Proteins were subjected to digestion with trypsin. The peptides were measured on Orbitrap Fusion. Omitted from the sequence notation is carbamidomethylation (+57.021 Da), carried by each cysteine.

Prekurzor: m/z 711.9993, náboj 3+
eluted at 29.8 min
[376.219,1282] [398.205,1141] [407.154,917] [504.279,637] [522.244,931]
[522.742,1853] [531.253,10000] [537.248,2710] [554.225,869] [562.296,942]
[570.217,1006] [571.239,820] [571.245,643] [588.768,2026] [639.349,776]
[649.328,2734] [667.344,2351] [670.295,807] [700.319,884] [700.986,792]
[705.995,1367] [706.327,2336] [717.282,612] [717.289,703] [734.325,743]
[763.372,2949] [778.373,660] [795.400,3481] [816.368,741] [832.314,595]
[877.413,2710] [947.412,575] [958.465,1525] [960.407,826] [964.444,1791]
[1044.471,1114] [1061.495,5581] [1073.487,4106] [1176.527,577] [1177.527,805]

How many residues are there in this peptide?
Number of residues: 17.

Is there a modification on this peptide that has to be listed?
Modifications to report: none.

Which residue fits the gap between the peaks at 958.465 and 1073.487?
The peaks are 115.022 apart, matching aspartate (D) with residue mass 115.027.

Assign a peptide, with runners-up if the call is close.
LKDFYQYDPSNNSWTQK [99%]

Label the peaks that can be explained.
376.22 y3, 398.21 b6++, 407.15 int. QYD, 504.28 b4, 522.24 y9-H2O++, 522.74 y9-NH3++, 531.25 y9++, 537.25 b8++, 554.23 int. DFYQ, 562.30 y4, 570.22 int. YQYD, 588.77 y10++, 639.35 a5, 649.33 y5, 667.34 b5, 670.30 y11++, 706.00 prec-H2O+++, 706.33 prec-NH3+++, 734.33 y12++, 763.37 y6, 778.37 b6-NH3, 795.40 b6, 877.41 y7, 947.41 y8-NH3, 958.47 b7, 964.44 y8, 1044.47 y9-NH3, 1061.50 y9, 1073.49 b8, 1176.53 y10, 1177.53 y10 isotope

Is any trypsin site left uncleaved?
The sequence shows 1: after K2.

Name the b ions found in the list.
b4, b5, b6, b7 and b8.

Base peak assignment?
Ion y9++ is the peak at m/z 531.253: the last 9 residues (PSNNSWTQK), charge 2+.

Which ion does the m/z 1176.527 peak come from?
The peak at m/z 1176.527 is y10: the last 10 residues (DPSNNSWTQK), charge 1+.